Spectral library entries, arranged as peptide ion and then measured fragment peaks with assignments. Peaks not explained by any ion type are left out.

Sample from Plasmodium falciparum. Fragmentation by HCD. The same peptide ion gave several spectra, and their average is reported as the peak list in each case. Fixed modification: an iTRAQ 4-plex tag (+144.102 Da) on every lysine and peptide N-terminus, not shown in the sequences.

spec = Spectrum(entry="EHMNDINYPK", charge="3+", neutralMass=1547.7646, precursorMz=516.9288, peaks=[(104.053,62,"imm M"),(110.071,98,"imm H"),(136.076,342,"imm Y"),(145.109,218,"tag ion"),(194.638,117,"y2++"),(228.134,23,"int(IN)"),(230.077,27,"int(ND)"),(250.119,77,"int(NY-CO)"),(271.629,28,"b3++"),(278.114,20,"int(NY)"),(291.215,542,"y1"),(328.651,154,"b4++"),(361.117,23,"int(MND)"),(370.258,24,"y2-H2O"),(377.651,102,"b5-NH3++"),(386.165,902,"b5++"),(388.268,1000,"y2"),(411.212,158,"b2"),(442.706,79,"b6++"),(491.216,41,"b7-NH3++"),(498.177,32,"int(HMND)"),(499.728,190,"b7++"),(542.253,57,"b3"),(551.332,113,"y3"),(648.348,75,"y4-NH3"),(656.296,46,"b4"),(665.375,126,"y4"),(771.322,307,"b5"),(884.405,61,"b6"),(998.450,101,"b7")])
Confidence in the match: almost certain, 99%

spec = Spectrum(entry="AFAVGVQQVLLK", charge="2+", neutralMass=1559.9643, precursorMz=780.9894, peaks=[(145.108,257,"tag ion"),(216.145,127,"b1"),(291.215,1000,"y1"),(363.215,454,"b2"),(404.299,725,"y2"),(406.258,190,"a3"),(434.252,899,"b3"),(505.326,185,"a4"),(517.383,630,"y3"),(533.320,511,"b4"),(590.341,747,"b5"),(616.451,312,"y4"),(689.410,219,"b6"),(744.505,111,"y5"),(855.541,114,"y6-NH3"),(872.566,156,"y6"),(945.526,101,"b8"),(1028.659,265,"y8")])
Confidence in the match: almost certain, 99%

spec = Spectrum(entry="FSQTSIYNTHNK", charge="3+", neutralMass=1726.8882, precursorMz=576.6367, peaks=[(136.076,150,"imm Y"),(145.109,213,"tag ion"),(271.661,82,"y3++"),(291.215,463,"y1"),(388.231,458,"y2-NH3"),(405.258,1000,"y2"),(460.739,117,"y6++"),(507.268,291,"b3"),(542.317,683,"y3"),(570.631,337,"parent-H2O+++"),(570.963,706,"parent-NH3+++"),(590.306,278,"b4-H2O"),(608.316,184,"b4"),(643.364,366,"y4"),(677.338,556,"b5-H2O"),(695.348,295,"b5"),(740.381,79,"y5-NH3"),(757.407,262,"y5"),(790.421,418,"b6-H2O"),(808.432,134,"b6"),(903.444,78,"y6-NH3"),(920.469,203,"y6"),(971.494,87,"b7")])
Confidence in the match: almost certain, 99%

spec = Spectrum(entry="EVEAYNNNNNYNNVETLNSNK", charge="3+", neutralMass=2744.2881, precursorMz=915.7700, peaks=[(136.076,209,"imm Y"),(145.109,143,"tag ion"),(229.093,70,"int(NN)"),(274.152,142,"b1"),(291.215,476,"y1"),(373.220,167,"b2"),(388.231,155,"y2-NH3"),(405.258,330,"y2"),(474.271,76,"a3"),(492.290,488,"y3"),(502.263,686,"b3"),(555.287,76,"b4-H2O"),(573.300,1000,"b4"),(589.305,153,"y4-NH3"),(606.333,748,"y4"),(708.370,114,"a5"),(719.418,273,"y5"),(736.365,362,"b5"),(820.466,403,"y6"),(850.407,237,"b6"),(931.498,106,"y7-H2O"),(932.486,95,"y7-NH3"),(949.508,457,"y7"),(964.447,83,"b7"),(1048.575,71,"y8")])
Confidence in the match: almost certain, 99%

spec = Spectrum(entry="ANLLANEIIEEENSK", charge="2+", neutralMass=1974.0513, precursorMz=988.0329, peaks=[(145.109,339,"tag ion"),(216.098,108,"int(NE-CO)"),(216.147,113,"b1"),(228.135,98,"int(NL)"),(244.094,149,"int(NE)"),(291.216,785,"y1"),(330.191,397,"b2"),(378.249,208,"y2"),(415.280,495,"a3"),(443.275,1000,"b3"),(492.291,209,"y3"),(621.336,180,"y4"),(627.397,230,"b5"),(741.442,91,"b6"),(750.380,170,"y5"),(870.486,183,"b7"),(879.421,209,"y6"),(983.573,75,"b8"),(992.506,224,"y7"),(993.522,146,"y7 iso1"),(1105.591,94,"y8"),(1348.680,85,"y10"),(1419.717,121,"y11")])
Confidence in the match: almost certain, 99%

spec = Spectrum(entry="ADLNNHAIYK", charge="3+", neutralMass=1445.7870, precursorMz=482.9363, peaks=[(110.072,874,"imm H"),(136.076,87,"imm Y"),(145.109,145,"tag ion"),(188.151,43,"a1"),(209.104,61,"int(HA)"),(216.146,59,"b1"),(291.215,784,"y1"),(331.174,293,"b2"),(388.234,70,"y5++"),(396.692,256,"b6-NH3++"),(405.205,335,"b6++"),(432.211,69,"b7-NH3++"),(440.724,193,"b7++"),(444.259,160,"b3"),(454.280,1000,"y2"),(477.261,137,"parent-NH3+++"),(530.309,40,"a4"),(558.302,373,"b4"),(567.364,635,"y3"),(638.402,497,"y4"),(644.350,122,"a5"),(655.318,88,"b5-NH3"),(672.345,775,"b5")])
Confidence in the match: almost certain, 99%